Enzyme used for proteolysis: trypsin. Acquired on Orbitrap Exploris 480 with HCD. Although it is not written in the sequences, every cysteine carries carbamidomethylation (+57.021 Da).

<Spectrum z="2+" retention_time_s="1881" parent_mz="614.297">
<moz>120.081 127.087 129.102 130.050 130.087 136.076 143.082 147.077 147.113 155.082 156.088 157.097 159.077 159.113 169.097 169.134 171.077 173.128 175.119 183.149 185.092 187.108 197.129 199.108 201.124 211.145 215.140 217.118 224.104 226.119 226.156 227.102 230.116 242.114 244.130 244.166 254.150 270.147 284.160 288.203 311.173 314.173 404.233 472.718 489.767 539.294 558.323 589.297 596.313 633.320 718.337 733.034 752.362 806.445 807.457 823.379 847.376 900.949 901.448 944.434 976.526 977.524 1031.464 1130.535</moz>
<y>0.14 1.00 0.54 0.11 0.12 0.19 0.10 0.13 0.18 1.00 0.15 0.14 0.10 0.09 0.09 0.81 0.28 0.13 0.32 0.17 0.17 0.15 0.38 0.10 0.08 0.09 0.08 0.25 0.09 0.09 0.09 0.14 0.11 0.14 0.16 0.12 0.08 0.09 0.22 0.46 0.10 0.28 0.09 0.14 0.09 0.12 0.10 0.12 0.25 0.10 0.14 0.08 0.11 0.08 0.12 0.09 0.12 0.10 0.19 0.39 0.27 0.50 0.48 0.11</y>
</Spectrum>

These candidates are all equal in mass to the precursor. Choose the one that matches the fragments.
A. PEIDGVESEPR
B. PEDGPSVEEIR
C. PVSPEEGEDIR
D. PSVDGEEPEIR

C

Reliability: 99%
Peak annotations: 169.134 a2; 175.119 y1; 197.129 b2; 284.160 b3; 288.203 y2; 472.718 y8++; 589.297 y5; 718.337 y6; 847.376 y7; 944.434 y8; 1031.464 y9; 1130.535 y10